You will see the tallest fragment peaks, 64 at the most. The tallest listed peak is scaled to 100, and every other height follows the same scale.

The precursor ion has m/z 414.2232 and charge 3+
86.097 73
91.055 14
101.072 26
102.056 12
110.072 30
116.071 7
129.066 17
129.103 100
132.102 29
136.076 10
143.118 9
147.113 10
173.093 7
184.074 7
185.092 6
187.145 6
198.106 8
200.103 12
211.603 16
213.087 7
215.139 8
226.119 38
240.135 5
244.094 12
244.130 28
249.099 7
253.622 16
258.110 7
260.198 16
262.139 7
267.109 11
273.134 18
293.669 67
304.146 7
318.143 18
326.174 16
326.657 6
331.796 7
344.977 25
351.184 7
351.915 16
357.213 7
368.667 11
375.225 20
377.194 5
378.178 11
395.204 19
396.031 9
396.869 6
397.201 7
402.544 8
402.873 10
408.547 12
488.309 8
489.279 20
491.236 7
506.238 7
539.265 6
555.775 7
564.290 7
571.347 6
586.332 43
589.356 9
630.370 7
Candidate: KEHQETIDKL
Confidence: almost certain
Not ruled out: none
Modifications: none | Formula: C53H89N15O19 | Monoisotopic mass: 1239.6459 Da | Intensity explained: 37% | Source protein: Centromere-associated protein E (CENPE, Q02224) | Organism: Homo sapiens | Precursor neutral mass: 1239.648 Da
Fragment assignments:
L/I immonium 86.097
Q immonium 101.072
E immonium 102.056
H immonium 110.072
y1 132.102
b3 2+ 198.106
b2-H2O 240.135
b4-NH3 2+ 253.622
y2 260.198
b4 2+ 262.139
b5-NH3 2+ 318.143
b5 2+ 326.657
y3-H2O 357.213
b6-NH3 2+ 368.667
y3 375.225
b3-H2O 377.194
b3-NH3 378.178
b3 395.204
p-NH3 3+ 408.547
y4 488.309
b8 2+ 491.236
b4-NH3 506.238
y5-H2O 571.347
y5 589.356

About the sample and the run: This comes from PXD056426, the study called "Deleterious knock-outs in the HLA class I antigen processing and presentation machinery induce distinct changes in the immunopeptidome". The sample derives from Homo sapiens. Conditions of this sample: strain: HAP1; material: cultured cells; extract: HLA class I immunopeptides (W6/32 immunoprecipitation). Measurement was carried out with no protease digestion. Instrument and fragmentation method: Q Exactive HF, HCD.